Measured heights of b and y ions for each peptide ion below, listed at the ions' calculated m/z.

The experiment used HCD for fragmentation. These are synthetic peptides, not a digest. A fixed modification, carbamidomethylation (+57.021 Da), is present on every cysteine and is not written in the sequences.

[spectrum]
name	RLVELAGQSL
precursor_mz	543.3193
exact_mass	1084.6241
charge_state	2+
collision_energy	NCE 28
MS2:
132.102; 27 y1 | 219.134; 100 y2 | 270.192; 3 b2 | 306.197; 4 b5 2+ | 341.716; 18 b6 2+ |
347.193; 4 y3 | 369.261; 12 b3 | 370.227; 14 b7 2+ | 404.214; 3 y4 | 434.256; 4 b8 2+ |
475.251; 4 y5 | 477.772; 29 b9 2+ | 498.303; 25 b4 | 588.335; 2 y6 | 611.388; 54 b5 |
682.425; 95 b6 | 717.378; 1 y7 | 739.446; 39 b7 | 816.446; 1 y8 | 867.505; 92 b8 |
954.537; 18 b9

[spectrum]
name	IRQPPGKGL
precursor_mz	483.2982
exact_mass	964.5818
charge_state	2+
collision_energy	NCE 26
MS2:
132.102; 4 y1 | 189.123; 21 y2 | 248.156; 9 b4 2+ | 270.192; 23 b2 | 296.682; 3 b5 2+ |
317.218; 14 y3 | 374.240; 3 y4 | 389.240; 80 b7 2+ | 398.251; 58 b3 | 417.751; 74 b8 2+ |
426.756; 54 y8 2+ | 471.293; 15 y5 | 495.304; 19 b4 | 568.345; 31 y6 | 592.357; 4 b5 |
649.378; 100 b6 | 696.404; 4 y7 | 777.473; 38 b7 | 852.505; 6 y8

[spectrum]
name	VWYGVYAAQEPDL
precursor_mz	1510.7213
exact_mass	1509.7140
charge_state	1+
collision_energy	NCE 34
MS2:
247.129; 15 y2 | 286.155; 78 b2 | 344.182; 100 y3 | 449.218; 18 b3 | 506.240; 91 b4 |
605.308; 38 b5 | 768.372; 16 b6 | 839.409; 22 b7 | 910.446; 14 b8

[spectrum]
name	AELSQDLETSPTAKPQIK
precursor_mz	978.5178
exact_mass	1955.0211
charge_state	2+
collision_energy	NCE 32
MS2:
201.087; 36 b2 | 260.197; 11 y2 | 314.171; 22 b3 | 401.203; 13 b4 | 485.308; 100 y4 |
613.403; 17 y5 | 644.289; 14 b6 | 684.440; 7 y6 | 757.373; 8 b7 | 821.936; 15 y15 2+ |
878.478; 10 y16 2+ | 882.541; 54 y8 | 969.573; 33 y9 | 1070.620; 46 y10 | 1199.663; 30 y11 |
1312.747; 19 y12 | 1427.774; 19 y13

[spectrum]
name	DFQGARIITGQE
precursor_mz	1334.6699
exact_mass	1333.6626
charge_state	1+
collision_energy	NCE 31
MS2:
391.161; 6 b3 | 434.188; 2 y4 | 448.183; 5 b4 | 519.220; 6 b5 | 547.272; 2 y5 |
675.321; 11 b6 | 788.405; 3 b7 | 816.457; 2 y7 | 887.495; 2 y8 | 901.489; 2 b8 |
944.516; 4 y9 | 1059.558; 3 b10 | 1072.575; 4 y10 | 1187.617; 12 b11 | 1219.643; 100 y11